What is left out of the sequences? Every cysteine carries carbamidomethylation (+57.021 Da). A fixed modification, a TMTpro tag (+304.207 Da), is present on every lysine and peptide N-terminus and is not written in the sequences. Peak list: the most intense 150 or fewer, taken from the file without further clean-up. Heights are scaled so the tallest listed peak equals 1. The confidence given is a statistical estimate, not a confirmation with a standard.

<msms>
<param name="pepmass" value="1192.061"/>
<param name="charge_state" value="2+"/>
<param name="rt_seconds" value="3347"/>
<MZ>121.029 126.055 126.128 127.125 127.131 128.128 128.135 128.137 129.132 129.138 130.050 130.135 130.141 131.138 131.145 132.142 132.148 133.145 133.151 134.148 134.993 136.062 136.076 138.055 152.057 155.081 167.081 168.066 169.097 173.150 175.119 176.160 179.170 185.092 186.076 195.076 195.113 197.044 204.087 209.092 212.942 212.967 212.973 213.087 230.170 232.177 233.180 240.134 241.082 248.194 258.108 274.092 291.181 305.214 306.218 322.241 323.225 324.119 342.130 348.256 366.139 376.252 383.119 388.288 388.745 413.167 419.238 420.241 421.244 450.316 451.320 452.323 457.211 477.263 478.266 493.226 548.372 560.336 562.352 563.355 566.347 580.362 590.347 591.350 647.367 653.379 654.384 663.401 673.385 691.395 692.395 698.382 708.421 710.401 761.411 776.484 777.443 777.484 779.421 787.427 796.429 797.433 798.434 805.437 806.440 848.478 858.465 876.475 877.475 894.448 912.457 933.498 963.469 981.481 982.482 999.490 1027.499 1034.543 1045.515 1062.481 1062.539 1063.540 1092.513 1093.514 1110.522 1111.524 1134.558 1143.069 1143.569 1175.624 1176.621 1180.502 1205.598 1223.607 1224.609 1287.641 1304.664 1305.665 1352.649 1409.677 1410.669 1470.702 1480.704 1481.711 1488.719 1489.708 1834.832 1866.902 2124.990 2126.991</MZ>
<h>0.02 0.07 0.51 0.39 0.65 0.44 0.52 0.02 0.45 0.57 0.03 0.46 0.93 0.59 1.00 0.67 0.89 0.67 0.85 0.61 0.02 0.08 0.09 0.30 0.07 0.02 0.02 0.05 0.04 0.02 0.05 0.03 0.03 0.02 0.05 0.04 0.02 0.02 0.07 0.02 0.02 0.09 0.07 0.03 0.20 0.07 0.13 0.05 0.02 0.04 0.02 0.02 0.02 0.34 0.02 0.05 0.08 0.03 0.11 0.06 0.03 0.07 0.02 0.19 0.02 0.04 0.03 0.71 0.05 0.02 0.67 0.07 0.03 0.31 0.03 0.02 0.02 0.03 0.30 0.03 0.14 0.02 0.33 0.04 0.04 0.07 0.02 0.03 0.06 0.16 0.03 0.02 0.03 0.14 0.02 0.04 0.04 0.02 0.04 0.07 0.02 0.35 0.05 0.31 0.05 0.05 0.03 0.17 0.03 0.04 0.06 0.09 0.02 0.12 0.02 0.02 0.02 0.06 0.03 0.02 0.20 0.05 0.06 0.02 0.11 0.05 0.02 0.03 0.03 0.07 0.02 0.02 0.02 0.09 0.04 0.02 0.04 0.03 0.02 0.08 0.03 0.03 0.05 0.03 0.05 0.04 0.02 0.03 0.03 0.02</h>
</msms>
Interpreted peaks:
451.320: y1 +K
566.347: y2 +D
653.379: y3 +S
710.401: y4 +G
797.433: y5 +S
912.457: y6 +D
420.241: b1 +D
477.263: b2 +G
590.347: b3 +L
691.395: b4 +T
805.437: b5 +N
876.475: b6 +A
933.498: b7 +G
1062.539: b8 +E
1175.624: b9 +L
1304.664: b10 +E
692.395: y4-H2O
779.421: y5-H2O
894.448: y6-H2O
981.481: y7-H3PO4
1110.522: y8-H3PO4
1223.607: y9-H3PO4
1352.649: y10-H3PO4
1409.677: y11-H3PO4
1480.704: y12-H3PO4
673.385: b4-H2O
787.427: b5-H2O
858.465: b6-H2O
1045.515: b8-NH3
1287.641: b10-NH3
1488.719: b12-H3PO4
1834.832: b16-H3PO4
562.352: a3
663.401: a4
777.443: a5
848.478: a6
1034.543: a8
1143.069: prec-H3PO4++
258.108: int AGE
305.214: cleaved tag
126.128: reporter ion
127.125: reporter ion
127.131: reporter ion
128.128: reporter ion
128.135: reporter ion
128.137: reporter ion
129.132: reporter ion
129.138: reporter ion
130.135: reporter ion
130.141: reporter ion
131.138: reporter ion
131.145: reporter ion
132.142: reporter ion
132.148: reporter ion
133.145: reporter ion
133.151: reporter ion
134.148: reporter ion
306.218: cleaved tag isotope
421.244: b1 isotope
452.323: y1 isotope
478.266: b2 isotope
563.355: a3 isotope
591.350: b3 isotope
654.384: y3 isotope
798.434: y5 isotope
806.440: b5 isotope
877.475: b6 isotope
982.482: y7-H3PO4 isotope
1063.540: b8 isotope
1111.524: y8-H3PO4 isotope
1143.569: prec-H3PO4++ isotope
1176.621: b9 isotope
1224.609: y9-H3PO4 isotope
1305.665: b10 isotope
1410.669: y11-H3PO4 isotope
1481.711: y12-H3PO4 isotope
Assignment: DGLTNAGELES(+79.97)DSGSDK
Chance of being right: 99%
Modified residues: phosphorylation on S11; Molecular formula: C82[13C]14H158N21[15N]4O42P; Explained intensity: 83%; Bond coverage: 16 of 16; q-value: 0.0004; From protein: Polycomb complex protein BMI-1 (Bmi1, P25916); Organism: Mus musculus; Residues the ladder does not order: none

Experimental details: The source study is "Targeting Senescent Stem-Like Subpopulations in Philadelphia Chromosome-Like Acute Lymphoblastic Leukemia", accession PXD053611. In terms of species, the sample is from Mus musculus. Cells were lysed, digested, desalted and labelled with TMT16, then pooled. The pool was separated by high-pH HPLC into 40 fractions concatenated to 20. Phosphopeptides were enriched with TiO2 and analysed on a Q Exactive HF. Conditions of this sample: run type: fraction series; material: leukemia cells from xenograft; health: CRLF2-rearranged Ph-like B-cell acute lymphoblastic leukemia; treatment: ruxolitinib in vivo; extract: TiO2 phosphopeptide enrichment; mixed channels: ruxolitinib 0, 3, 7, 28, 56 days in two xenograft models; fraction: 16. Digestion protease: trypsin. Instrument: Q Exactive HF, HCD.